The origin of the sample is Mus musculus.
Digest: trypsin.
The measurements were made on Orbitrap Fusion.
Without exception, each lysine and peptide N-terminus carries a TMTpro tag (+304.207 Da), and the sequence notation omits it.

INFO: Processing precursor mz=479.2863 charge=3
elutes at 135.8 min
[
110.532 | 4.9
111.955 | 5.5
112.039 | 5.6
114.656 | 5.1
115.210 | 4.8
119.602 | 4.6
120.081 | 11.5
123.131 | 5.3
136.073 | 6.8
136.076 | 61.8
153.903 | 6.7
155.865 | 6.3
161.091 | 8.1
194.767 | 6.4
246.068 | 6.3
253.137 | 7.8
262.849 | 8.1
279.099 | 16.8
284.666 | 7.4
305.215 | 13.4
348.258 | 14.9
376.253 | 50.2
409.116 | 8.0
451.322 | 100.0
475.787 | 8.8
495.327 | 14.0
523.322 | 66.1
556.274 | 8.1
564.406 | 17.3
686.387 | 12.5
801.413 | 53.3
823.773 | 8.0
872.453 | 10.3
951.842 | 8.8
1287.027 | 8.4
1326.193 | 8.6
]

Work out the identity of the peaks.
y1 +K: 451.32
y2 +I: 564.41
b1 +A: 376.25
b2 +F: 523.32
b3 +Y: 686.39
b4 +D: 801.41
b5 +A: 872.45
a1: 348.26
a2: 495.33
int(YD): 279.10
imm(F): 120.08
imm(Y): 136.08
tag ion: 305.22

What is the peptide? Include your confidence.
{"AFYDAIK": "almost certain, 98%"}

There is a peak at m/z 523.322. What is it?
The signal at m/z 523.322 is annotated b2: the first 2 residues (AF), charge 1+.

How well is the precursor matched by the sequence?
Taking 479.2862 as the calculated m/z, the error equals +0.2 ppm.